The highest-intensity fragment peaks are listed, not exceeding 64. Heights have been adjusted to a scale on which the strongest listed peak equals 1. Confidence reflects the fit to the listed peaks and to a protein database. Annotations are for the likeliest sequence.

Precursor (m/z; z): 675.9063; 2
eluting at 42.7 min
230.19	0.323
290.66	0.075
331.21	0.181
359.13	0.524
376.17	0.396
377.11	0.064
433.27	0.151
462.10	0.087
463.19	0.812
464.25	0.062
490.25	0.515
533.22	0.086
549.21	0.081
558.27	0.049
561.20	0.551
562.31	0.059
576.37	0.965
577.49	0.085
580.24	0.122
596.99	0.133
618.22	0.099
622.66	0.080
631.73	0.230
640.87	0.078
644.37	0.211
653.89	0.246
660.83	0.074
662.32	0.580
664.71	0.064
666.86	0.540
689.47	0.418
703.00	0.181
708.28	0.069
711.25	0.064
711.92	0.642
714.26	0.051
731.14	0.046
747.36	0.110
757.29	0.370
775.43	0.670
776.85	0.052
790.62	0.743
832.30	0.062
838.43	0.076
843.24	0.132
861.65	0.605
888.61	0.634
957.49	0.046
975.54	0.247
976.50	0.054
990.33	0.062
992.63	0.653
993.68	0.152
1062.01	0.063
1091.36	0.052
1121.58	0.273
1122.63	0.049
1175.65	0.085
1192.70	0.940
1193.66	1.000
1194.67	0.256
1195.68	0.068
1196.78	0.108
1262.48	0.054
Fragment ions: 376.17: y1 +K(+229.16) | 463.19: y2 +S | 576.37: y3 +L | 689.47: y4 +I | 790.62: y5 +T | 861.65: y6 +A | 992.63: y7 +M | 359.13: b1 +(+229.16)-E | 490.25: b2 +M | 561.20: b3 +A | 662.32: b4 +T | 775.43: b5 +I | 888.61: b6 +L | 975.54: b7 +S | 558.27: y3-H2O | 644.37: b4-H2O | 957.49: b7-H2O | 331.21: a1 | 462.10: a2 | 533.22: a3 | 747.36: a5 | 666.86: p-H2O 2+ | 377.11: y1 13C | 464.25: y2 13C | 562.31: b3 13C | 577.49: y3 13C | 976.50: b7 13C | 993.68: y7 13C
Best match: (+229.16)-EMATILSK(+229.16) 99%
PTMs: a TMT 6/10/11-plex tag on the N-terminus and a TMT 6/10/11-plex tag on K8
Monoisotopic mass: 1349.7994 Da
Error: -1.0 ppm
Intensity explained: 61%
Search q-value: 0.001
From protein: Cyclin-C (CCNC, P24863)
Taxon: Homo sapiens
Precursor neutral mass: 1349.798 Da

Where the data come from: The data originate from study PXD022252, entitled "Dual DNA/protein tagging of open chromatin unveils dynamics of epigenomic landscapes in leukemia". The sample analysed here came from Homo sapiens. Digest: trypsin. Recorded with CID fragmentation (instrument: LTQ Orbitrap). Fragment m/z values are accurate only to about 0.5.